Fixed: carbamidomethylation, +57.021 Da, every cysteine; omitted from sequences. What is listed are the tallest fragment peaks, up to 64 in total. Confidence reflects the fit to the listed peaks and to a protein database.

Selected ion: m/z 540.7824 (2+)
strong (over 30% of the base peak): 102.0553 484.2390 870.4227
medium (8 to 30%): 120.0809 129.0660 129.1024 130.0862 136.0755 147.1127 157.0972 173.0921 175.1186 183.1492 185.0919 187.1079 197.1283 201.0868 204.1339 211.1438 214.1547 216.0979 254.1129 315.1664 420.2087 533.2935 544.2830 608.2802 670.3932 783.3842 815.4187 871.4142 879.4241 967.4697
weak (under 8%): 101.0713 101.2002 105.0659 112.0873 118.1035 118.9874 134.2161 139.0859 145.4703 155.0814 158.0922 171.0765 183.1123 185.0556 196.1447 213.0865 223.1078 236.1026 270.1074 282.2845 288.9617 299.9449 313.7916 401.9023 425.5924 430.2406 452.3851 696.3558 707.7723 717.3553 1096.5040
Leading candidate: IPSSYISEGK
Assignment confidence: 99%
Molecular formula: C48H77N11O17
Error: +0.3 ppm
Explained intensity: 54%
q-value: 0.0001
Matched peaks: 484.24 y9++, 870.42 y8+, 102.06 immonium E, 129.10 y1-H2O+, 204.13 y2+, 967.47 y9+, 136.08 immonium Y, 420.21 y4+, 185.09 int PS, 183.15 a2+, 130.09 y1-NH3+, 157.10 int PS-CO, 147.11 y1+, 187.11 y2-NH3+, 211.14 b2+, 315.17 y3-H2O+, 533.29 y5+, 783.38 y7+, 696.36 y6+

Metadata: The origin of the sample is Brugia malayi. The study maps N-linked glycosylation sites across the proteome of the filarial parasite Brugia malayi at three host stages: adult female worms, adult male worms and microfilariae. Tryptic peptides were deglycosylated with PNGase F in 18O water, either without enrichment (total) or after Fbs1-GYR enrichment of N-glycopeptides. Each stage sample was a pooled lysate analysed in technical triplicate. Sample conditions: material: whole worms; time: adult male; treatment: PNGase F deglycosylation in 18O water; extract: total tryptic peptides (no enrichment). Proteins were subjected to digestion with trypsin. Which instrument? Q Exactive.